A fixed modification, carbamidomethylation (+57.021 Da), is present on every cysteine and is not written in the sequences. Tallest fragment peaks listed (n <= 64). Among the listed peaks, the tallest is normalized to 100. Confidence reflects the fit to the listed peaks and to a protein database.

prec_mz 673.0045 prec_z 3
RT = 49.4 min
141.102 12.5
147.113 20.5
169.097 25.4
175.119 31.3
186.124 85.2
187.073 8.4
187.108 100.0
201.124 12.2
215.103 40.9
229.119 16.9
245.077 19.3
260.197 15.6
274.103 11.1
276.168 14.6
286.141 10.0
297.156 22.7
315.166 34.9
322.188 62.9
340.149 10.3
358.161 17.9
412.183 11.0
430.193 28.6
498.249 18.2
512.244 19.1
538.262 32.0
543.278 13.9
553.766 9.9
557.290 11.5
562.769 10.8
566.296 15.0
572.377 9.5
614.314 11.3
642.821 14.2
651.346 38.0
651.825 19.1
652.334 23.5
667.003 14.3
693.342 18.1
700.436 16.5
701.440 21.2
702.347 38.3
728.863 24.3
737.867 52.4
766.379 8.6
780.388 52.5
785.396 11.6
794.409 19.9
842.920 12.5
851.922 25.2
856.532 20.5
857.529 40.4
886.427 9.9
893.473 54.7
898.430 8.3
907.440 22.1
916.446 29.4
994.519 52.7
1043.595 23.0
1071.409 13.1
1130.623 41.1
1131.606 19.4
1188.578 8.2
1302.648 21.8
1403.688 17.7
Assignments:
169.097  b2-NH3
175.119  y1
186.124  b2
201.124  internal-LS
229.119  internal-DL
245.077  internal-ED
297.156  b3-H2O
315.166  b3
322.188  y2
340.149  internal-EDL-H2O
358.161  internal-EDL
412.183  b4-H2O
430.193  b4
512.244  b11(2+)
538.262  y4
543.278  b5
553.766  b12-H2O(2+)
557.290  y9-H2O(2+)
562.769  b12(2+)
566.296  y9(2+)
614.314  b6
642.821  y12-H2O(2+)
651.346  y5
651.825  y12(2+)
667.003  precursor-H2O(3+)
693.342  y13-H2O(2+)
702.347  y13(2+)
728.863  y14-H2O(2+)
737.867  y14(2+)
780.388  y6
794.409  y15(2+)
842.920  y16-H2O(2+)
851.922  y16(2+)
886.427  b10
893.473  y7
907.440  y17-H2O(2+)
916.446  y17(2+)
994.519  y8
1302.648  y12
1403.688  y13
Peptide call: GKEDLATGGGHTLELSEFR (prob. 0.99)
Molecular formula: C86H137N25O31
Theoretical neutral mass: 2015.9912 Da
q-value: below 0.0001
From protein: Uncharacterized protein (MXAN_3761, Q1D5Y0)
Location: 145-163
Species: Myxococcus xanthus
Measured neutral mass: 2015.992 Da

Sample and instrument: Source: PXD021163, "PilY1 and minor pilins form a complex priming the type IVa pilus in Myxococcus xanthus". The sample analysed here came from Myxococcus xanthus DK 1622. Conditions of this sample: strain: DK1622 derivative. Peptides were produced with trypsin as the protease. The instrument in this experiment was Q Exactive.